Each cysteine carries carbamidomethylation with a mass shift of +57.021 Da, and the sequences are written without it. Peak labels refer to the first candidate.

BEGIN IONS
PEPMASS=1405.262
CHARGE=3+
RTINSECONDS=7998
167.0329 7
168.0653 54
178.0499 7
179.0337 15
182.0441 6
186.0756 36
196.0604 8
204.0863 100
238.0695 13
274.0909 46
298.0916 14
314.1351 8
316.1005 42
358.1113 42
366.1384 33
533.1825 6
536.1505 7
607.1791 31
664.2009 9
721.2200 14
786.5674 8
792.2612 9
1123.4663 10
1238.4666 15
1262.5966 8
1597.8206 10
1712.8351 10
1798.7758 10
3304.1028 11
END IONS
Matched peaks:
| m/z | ion |
|---|---|
| 1123.4663 | y10 |
| 1238.4666 | y11 |
| 536.1505 | b4 |
| 607.1791 | b5 |
| 664.2009 | b6 |
| 721.2200 | b7 |
| 792.2612 | b8 |
Peptide: CYDN[Ammonia-loss]AGGASYVVGQTWEKPYQGWMMIDCTCLGEGNGR
Match confidence: very low, 35%
Neutral mass: 4212.764 Da

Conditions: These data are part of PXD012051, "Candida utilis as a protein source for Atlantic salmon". The biological source of the sample is Salmo salar. The sample: material: blood plasma. Proteins were cut into peptides with trypsin. The mass spectrometer used for acquisition was Q Exactive.